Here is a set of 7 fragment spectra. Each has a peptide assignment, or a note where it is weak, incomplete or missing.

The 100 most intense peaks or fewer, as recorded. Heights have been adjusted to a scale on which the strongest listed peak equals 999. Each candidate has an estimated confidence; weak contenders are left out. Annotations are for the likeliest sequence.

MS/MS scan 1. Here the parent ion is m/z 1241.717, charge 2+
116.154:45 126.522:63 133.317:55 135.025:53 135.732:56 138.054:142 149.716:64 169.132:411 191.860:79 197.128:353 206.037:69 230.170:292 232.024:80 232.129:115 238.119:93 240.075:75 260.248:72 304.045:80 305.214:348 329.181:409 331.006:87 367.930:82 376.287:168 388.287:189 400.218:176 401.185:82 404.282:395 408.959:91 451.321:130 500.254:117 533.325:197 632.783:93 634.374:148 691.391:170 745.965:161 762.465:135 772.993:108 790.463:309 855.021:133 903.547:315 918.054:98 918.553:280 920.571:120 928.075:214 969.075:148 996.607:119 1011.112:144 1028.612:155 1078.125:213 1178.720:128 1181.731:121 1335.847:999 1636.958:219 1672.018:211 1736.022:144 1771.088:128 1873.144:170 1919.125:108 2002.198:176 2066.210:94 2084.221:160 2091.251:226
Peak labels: y2 232.129; tag ion 305.214; y3 329.181; a1 376.287; y4 400.218; int. P[+15.9949]GMV 401.185; b1 404.282; int. P[+15.9949]GMVV 500.254; b2 533.325; b3 634.374; b4 691.391; a5 762.465; b5 790.463; b6 903.547; b12(2+) 918.054; b7 1335.847; b10 1636.958; b11 1736.022; b13-NH3 1919.125
Likeliest peptide: [+304.2071]-VETGVLK[+304.2071]P[+15.9949]GMVVTFAPVN
Match probability: 90%
Runners-up: [+304.2071]-VETGVLK[+304.2071]PGM[+15.9949]VVTFAPVN, probability 10%
PTMs: a TMTpro tag on the N-terminus, a TMTpro tag on K7 and oxidation on P8
Molecular formula: C101[13C]14H190N22[15N]4O31S
Taxon: Mus musculus
Observed mass: 2481.419 Da

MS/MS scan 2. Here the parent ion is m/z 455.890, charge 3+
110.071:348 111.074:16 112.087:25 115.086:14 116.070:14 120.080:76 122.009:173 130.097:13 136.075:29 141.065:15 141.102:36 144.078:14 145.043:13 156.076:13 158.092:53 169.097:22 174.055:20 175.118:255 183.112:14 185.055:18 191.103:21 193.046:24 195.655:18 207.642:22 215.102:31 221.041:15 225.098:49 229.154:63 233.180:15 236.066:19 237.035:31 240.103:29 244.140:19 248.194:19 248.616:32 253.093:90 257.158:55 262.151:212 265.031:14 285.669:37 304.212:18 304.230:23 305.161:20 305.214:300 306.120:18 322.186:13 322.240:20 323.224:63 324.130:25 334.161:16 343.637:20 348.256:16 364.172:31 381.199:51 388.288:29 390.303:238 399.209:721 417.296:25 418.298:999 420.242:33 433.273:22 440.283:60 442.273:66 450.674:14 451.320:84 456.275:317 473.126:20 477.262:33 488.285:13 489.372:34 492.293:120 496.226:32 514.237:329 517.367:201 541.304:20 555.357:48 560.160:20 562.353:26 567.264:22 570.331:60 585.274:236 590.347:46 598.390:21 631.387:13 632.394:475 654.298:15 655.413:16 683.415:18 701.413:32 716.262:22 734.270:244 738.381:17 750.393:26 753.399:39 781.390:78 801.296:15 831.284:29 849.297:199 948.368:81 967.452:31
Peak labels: immonium H 110.071; immonium H+i 111.074; immonium R-NH3 112.087; y1-NH3 158.092; y1 175.118; y3-H2O(2+) 191.103; int. C[+45.9877]A-CO 193.046; int. VD 215.102; int. C[+45.9877]A 221.041; int. HS 225.098; int. DC[+45.9877]-CO 237.035; y2-H2O 244.140; y4-H2O(2+) 248.616; int. DH 253.093; y2 262.151; int. DC[+45.9877] 265.031; tag ion 305.214; int. ADH 324.130; y3-H2O 381.199; a1 390.303; y3 399.209; b1 418.298; int. C[+45.9877]ADH 473.126; a2 489.372; y4-H2O 496.226; y4 514.237; b2 517.367; y5-H2O 567.264; y5 585.274; b3 632.394; y6-H2O 716.262; y6 734.270; a4 753.399; b4 781.390; y7-H2O 831.284; y7 849.297; y8 948.368; b6 967.452
Likeliest peptide: [+304.2071]-LVDC[+45.9877]ADHSR
Match probability: 90%
Taxon: Mus musculus
Observed mass: 1364.648 Da

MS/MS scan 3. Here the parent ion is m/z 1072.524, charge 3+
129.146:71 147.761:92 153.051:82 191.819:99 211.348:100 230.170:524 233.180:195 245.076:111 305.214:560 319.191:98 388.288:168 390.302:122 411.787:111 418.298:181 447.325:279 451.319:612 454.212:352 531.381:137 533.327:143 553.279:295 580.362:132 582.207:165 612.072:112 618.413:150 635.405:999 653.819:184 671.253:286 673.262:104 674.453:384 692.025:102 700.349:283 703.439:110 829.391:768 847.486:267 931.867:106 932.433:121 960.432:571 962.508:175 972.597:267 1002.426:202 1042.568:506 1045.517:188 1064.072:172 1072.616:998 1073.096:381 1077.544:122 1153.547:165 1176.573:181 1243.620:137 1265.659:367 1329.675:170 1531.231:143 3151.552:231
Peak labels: tag ion 305.214; y1 451.319; b1 454.212; b2 553.279; y3 635.405; b3 700.349; b4 829.391; y5-CH4SO 847.486; a5 932.433; b5 960.432; y6-CH4SO 962.508
Likeliest peptide: [+304.2071]-C[+45.9877]VFEMPNEN[+0.9840]DK[+304.2071]LNDM[+15.9949]EPSK[+304.2071]
Match probability: 30%
Runners-up: [+304.2071]-C[+45.9877]VFEMPNENDK[+304.2071]LN[+0.9840]DM[+15.9949]EPSK[+304.2071], probability 25%; [+304.2071]-C[+45.9877]VFEMPN[+0.9840]ENDK[+304.2071]LNDM[+15.9949]EPSK[+304.2071], probability 15%
Observed mass: 3214.550 Da

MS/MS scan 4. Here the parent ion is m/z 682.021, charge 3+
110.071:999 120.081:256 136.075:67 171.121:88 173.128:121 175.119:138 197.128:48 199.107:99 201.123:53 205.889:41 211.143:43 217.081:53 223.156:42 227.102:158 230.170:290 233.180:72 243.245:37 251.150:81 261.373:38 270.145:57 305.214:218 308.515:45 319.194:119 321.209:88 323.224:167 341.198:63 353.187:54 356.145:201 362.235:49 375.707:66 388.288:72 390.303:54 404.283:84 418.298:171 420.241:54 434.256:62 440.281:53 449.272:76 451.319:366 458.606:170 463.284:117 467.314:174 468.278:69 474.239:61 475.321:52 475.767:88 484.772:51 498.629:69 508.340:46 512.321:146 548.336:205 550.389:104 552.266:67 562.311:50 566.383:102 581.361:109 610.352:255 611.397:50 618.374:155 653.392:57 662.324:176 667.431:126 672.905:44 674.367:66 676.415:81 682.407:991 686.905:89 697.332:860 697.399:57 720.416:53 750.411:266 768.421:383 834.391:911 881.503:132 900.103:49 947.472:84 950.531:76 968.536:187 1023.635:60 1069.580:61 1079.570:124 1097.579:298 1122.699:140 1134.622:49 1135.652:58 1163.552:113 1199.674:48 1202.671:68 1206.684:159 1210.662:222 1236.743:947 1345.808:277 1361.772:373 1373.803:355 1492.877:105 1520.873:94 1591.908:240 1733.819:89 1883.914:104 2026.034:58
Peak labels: immonium H 110.071; immonium F 120.081; int. SL-CO 173.128; int. SL 201.123; int. SE 217.081; int. LH-CO 223.156; int. LH 251.150; tag ion 305.214; b1 362.235; y1 451.319; b2 463.284; y5(2+) 474.239; y2 548.336; b3 610.352; b10(2+) 674.367; y3 697.332; b5-H2O 750.411; b5 768.421; y4 834.391; b6 881.503; y5 947.472; b7-H2O 950.531; b7 968.536; a8 1069.580; b8-H2O 1079.570; b8 1097.579; y7 1163.552; b9 1210.662
Likeliest peptide: [+304.2071]-GTFASLSELHC[+45.9877]D[-18.0106]K[+304.2071]
Match probability: 40%
Observed mass: 2043.041 Da

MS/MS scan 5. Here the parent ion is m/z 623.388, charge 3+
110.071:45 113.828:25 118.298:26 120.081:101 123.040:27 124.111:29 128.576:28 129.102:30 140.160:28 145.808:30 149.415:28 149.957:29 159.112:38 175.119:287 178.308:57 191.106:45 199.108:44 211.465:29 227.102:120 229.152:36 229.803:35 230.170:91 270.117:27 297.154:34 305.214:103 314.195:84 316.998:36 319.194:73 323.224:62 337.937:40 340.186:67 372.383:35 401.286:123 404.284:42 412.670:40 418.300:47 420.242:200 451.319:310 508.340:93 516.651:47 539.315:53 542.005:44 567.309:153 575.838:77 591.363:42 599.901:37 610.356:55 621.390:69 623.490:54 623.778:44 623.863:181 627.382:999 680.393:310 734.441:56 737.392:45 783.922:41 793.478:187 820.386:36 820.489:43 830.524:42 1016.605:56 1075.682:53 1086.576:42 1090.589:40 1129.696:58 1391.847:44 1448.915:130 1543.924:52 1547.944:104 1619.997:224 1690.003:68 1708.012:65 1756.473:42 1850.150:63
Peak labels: -
Likeliest peptide: unassigned
Observed mass: 1867.142 Da

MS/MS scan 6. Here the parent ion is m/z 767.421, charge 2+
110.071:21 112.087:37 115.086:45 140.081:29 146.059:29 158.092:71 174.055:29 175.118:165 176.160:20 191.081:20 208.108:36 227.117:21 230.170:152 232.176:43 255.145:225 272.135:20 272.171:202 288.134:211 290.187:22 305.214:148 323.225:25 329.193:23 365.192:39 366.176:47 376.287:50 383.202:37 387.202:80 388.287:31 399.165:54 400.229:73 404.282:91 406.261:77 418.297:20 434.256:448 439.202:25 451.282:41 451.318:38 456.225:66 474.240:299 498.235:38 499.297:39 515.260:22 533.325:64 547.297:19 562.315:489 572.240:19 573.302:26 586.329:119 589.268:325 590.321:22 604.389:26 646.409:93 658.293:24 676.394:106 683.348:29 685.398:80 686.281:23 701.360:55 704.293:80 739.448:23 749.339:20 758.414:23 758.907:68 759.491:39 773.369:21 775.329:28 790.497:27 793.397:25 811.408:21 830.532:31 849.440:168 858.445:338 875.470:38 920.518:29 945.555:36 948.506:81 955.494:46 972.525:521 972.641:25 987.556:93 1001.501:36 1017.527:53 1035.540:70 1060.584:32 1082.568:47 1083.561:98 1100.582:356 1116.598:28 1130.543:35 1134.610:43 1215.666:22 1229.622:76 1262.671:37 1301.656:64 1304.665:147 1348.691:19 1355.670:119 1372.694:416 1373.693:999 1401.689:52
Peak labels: immonium R-NH3 112.087; y1-NH3 158.092; y1 175.118; y2-NH3 255.145; y2 272.171; int. PW[+3.9949] 288.134; tag ion 305.214; y3-NH3 383.202; int. PW[+3.9949]V 387.202; y3 400.229; a1 406.261; b1 434.256; y4 499.297; int. QPW[+3.9949]V 515.260; b2 562.315; int. PW[+3.9949]VSV 573.302; y5 586.329; y6 685.398; int. PW[+3.9949]VSVQ 701.360; parent-H2O(2+) 758.414; parent-NH3(2+) 758.907; b4 849.440; y7-NH3 858.445; y7 875.470; a5 920.518; b5 948.506; y8-NH3 955.494; y8 972.525; b6-H2O 1017.527; b6 1035.540; y9-H2O 1082.568; y9-NH3 1083.561; y9 1100.582; b7-H2O 1116.598; b7 1134.610; b8 1262.671
Likeliest peptide: [+304.2071]-EQPW[+3.9949]VSVQPR
Match probability: 90%
PTMs: a TMTpro tag on the N-terminus and oxidation to kynurenine on W4
Molecular formula: C62[13C]7H109N17[15N]2O20
Taxon: Mus musculus
Observed mass: 1532.827 Da

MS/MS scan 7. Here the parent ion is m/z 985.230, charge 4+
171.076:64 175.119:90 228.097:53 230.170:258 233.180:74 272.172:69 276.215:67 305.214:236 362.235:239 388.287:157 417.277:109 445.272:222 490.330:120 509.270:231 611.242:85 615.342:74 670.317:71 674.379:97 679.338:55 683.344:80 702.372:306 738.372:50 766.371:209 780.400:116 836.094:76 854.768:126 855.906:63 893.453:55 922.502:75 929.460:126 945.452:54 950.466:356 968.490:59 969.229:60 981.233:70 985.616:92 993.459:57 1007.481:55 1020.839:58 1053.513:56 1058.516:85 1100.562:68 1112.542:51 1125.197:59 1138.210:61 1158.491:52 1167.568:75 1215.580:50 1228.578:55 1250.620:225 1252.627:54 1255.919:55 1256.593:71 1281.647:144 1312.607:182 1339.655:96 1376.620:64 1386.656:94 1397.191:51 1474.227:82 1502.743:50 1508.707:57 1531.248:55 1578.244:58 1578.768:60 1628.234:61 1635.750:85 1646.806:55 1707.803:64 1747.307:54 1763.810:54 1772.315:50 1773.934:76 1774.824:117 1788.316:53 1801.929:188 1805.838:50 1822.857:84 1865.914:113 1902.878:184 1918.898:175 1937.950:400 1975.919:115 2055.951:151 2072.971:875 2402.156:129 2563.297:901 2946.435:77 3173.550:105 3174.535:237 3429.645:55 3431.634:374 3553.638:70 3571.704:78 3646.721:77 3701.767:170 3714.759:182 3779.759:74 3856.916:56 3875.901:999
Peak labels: y1 175.119; int. P[+15.9949]GG 228.097; y2 272.172; tag ion 305.214; b1 362.235; b2-CH4SO 445.272; b2 509.270; b4-CH4SO 615.342; b4 679.338; y7 683.344; b5-CH4SO 702.372; a5 738.372; b5 766.371; y8 780.400; y24(3+) 854.768; b8-CH4SO 929.460; y10 950.466; parent-CH4SO(4+) 969.229; b8 993.459; b28(3+) 1053.513; y13 1250.620; y24(2+) 1281.647; b12-CH4SO 1312.607; y31-NH3(2+) 1578.244; b14-CH4SO 1801.929; b14 1865.914; y20 1918.898; y21 1975.919; y22-NH3 2055.951; y22 2072.971; y34 3429.645
Likeliest peptide: [+304.2071]-GM[+15.9949]P[+15.9949]GSP[+15.9949]GGPGNDGK[+304.2071]PGPP[+15.9949]GSQGESGRP[+15.9949]GPP[+15.9949]GPSGPR
Match probability: 25%
Runners-up: [+304.2071]-GM[+15.9949]P[+15.9949]GSP[+15.9949]GGPGNDGK[+304.2071]P[+15.9949]GPPGSQGESGRP[+15.9949]GPP[+15.9949]GPSGPR, probability 15%
Observed mass: 3936.891 Da

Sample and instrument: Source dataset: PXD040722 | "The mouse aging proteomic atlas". The sample material stems from Mus musculus. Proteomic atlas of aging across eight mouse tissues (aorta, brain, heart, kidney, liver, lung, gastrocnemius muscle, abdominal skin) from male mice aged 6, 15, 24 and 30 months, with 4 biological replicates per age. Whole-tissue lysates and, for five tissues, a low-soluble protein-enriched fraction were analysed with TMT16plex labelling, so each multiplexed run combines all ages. Protease used: trypsin. Tandem mass spectra were obtained on Orbitrap Fusion Lumos.